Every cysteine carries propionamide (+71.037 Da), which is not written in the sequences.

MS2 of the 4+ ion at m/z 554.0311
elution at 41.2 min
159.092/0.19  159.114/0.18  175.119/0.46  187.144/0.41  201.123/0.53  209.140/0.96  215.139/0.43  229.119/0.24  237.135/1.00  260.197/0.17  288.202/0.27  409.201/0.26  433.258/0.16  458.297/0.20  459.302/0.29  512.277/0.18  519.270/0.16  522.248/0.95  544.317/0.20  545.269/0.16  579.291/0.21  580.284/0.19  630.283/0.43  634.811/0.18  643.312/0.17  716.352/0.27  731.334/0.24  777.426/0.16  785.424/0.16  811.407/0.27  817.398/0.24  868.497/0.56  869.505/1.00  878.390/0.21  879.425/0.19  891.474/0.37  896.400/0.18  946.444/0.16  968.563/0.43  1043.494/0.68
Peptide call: LHTVYQSVELPETHQM(+31.99)LR 0.40 or something else 0.60
Observed mass: 2212.095 Da
Marked peaks: y1 = 175.119, y2 = 288.202, y6^2 = 409.201, b4-H2O = 433.258, y8^2 = 522.248, y4 = 579.291, y10-NH3^2 = 634.811, y10^2 = 643.312, y5 = 716.352, b7-H2O = 811.407, y6 = 817.398, y7 = 946.444, y8 = 1043.494

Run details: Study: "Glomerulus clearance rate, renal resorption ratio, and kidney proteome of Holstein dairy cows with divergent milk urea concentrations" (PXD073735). The sample was sourced from Bos taurus. Proteins were subjected to digestion with trypsin. Spectra were acquired on Q Exactive HF.